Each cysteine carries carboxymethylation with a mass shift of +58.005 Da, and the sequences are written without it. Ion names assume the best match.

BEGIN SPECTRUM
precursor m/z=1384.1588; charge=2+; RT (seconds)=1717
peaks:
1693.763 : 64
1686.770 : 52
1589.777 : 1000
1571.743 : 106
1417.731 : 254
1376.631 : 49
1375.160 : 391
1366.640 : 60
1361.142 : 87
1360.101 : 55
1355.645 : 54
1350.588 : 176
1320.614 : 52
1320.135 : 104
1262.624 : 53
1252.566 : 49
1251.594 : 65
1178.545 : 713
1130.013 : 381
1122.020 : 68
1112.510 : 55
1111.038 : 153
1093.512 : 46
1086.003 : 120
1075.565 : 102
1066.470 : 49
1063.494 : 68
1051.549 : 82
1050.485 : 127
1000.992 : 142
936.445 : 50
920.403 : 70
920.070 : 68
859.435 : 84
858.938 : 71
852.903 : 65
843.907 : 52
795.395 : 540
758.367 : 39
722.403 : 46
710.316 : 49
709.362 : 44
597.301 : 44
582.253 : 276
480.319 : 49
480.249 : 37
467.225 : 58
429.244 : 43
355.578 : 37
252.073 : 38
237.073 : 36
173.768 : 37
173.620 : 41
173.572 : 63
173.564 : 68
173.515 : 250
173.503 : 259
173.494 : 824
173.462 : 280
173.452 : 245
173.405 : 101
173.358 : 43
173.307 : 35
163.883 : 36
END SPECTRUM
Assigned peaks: no assignments
Best hit: not identified
Measured neutral mass: 2766.303 Da

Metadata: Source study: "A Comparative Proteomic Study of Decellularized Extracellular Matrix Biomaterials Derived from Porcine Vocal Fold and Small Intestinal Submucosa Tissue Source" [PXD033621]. Source species: Sus scrofa. Experimental condition: material: small intestinal submucosa; treatment: decellularized (commercial). Digestion enzyme: trypsin. Measured on Orbitrap Fusion.